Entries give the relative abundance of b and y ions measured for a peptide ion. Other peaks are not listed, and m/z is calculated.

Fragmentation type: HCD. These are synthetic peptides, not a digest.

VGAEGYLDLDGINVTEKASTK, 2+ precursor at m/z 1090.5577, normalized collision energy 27
-----
m/z 1147.6317 intensité 100 [y11]
m/z 977.5262 intensité 79 [y9]
m/z 1490.7697 intensité 70 [y14]
m/z 1262.6587 intensité 63 [y12]
m/z 1033.4836 intensité 54 [b10]
m/z 912.4729 intensité 46 [y17++]
m/z 1603.8538 intensité 44 [y15]
m/z 1375.7427 intensité 41 [y13]
m/z 764.4149 intensité 39 [y7]
m/z 577.2617 intensité 38 [b6]
m/z 335.1925 intensité 37 [y3]
m/z 690.3457 intensité 36 [b7]
m/z 805.3727 intensité 35 [b8]
m/z 406.2296 intensité 33 [y4]
m/z 357.1768 intensité 21 [b4]
m/z 534.3246 intensité 19 [y5]
m/z 1203.5892 intensité 18 [b12]
m/z 1041.0234 intensité 15 [y20++]
m/z 1012.5128 intensité 14 [y19++]
m/z 976.9942 intensité 13 [y18++]
m/z 863.4833 intensité 12 [y8]
m/z 663.3672 intensité 11 [y6]
m/z 248.1605 intensité 11 [y2]
-----

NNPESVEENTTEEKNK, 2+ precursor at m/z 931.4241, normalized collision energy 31
-----
m/z 817.3812 intensité 100 [y14++]
m/z 1221.5593 intensité 30 [y10]
m/z 229.0931 intensité 21 [b2]
m/z 1407.6598 intensité 13 [y12]
m/z 1092.5167 intensité 13 [y9]
m/z 261.1557 intensité 11 [y2]
m/z 963.4742 intensité 11 [y8]
m/z 874.4026 intensité 10 [y15++]
m/z 518.2933 intensité 9 [y4]
m/z 1320.6278 intensité 9 [y11]
m/z 1633.7551 intensité 8 [y14]
m/z 389.2507 intensité 8 [y3]
m/z 704.3336 intensité 6 [y12++]
m/z 748.3835 intensité 6 [y6]
m/z 326.1459 intensité 5 [b3]
m/z 849.4312 intensité 5 [y7]
m/z 647.3359 intensité 5 [y5]
m/z 455.1885 intensité 4 [b4]
m/z 768.8549 intensité 3 [y13++]
m/z 1536.7024 intensité 3 [y13]
m/z 147.1128 intensité 1 [y1]
-----

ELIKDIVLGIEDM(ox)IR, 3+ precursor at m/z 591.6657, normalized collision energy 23
-----
m/z 679.3079 intensité 100 [y5]
m/z 849.4135 intensité 69 [y7]
m/z 811.4924 intensité 51 [b7]
m/z 981.5979 intensité 44 [b9]
m/z 481.7524 intensité 40 [y8++]
m/z 550.2654 intensité 37 [y4]
m/z 396.6996 intensité 23 [y6++]
m/z 425.2104 intensité 20 [y7++]
m/z 792.3920 intensité 16 [y6]
m/z 924.5764 intensité 16 [b8]
m/z 491.3026 intensité 15 [b9++]
m/z 712.4240 intensité 15 [b6]
m/z 962.4976 intensité 14 [y8]
m/z 340.1576 intensité 8 [y5++]
m/z 547.8446 intensité 8 [b10++]
m/z 175.1190 intensité 7 [y1]
m/z 406.2498 intensité 7 [b7++]
m/z 462.7919 intensité 6 [b8++]
m/z 765.9316 intensité 5 [y13++]
m/z 243.1339 intensité 5 [b2]
m/z 288.2030 intensité 5 [y2]
m/z 1094.6820 intensité 4 [b10]
m/z 709.3896 intensité 4 [y12++]
m/z 435.2384 intensité 3 [y3]
m/z 612.3659 intensité 3 [b11++]
m/z 743.3971 intensité 2 [b13++]
m/z 484.3130 intensité 2 [b4]
m/z 531.2866 intensité 1 [y9++]
m/z 669.8794 intensité 1 [b12++]
m/z 599.3399 intensité 1 [b5]
m/z 822.4737 intensité 1 [y14++]
m/z 356.2180 intensité 1 [b3]
m/z 356.7156 intensité 1 [b6++]
m/z 1223.7246 intensité 1 [b11]
-----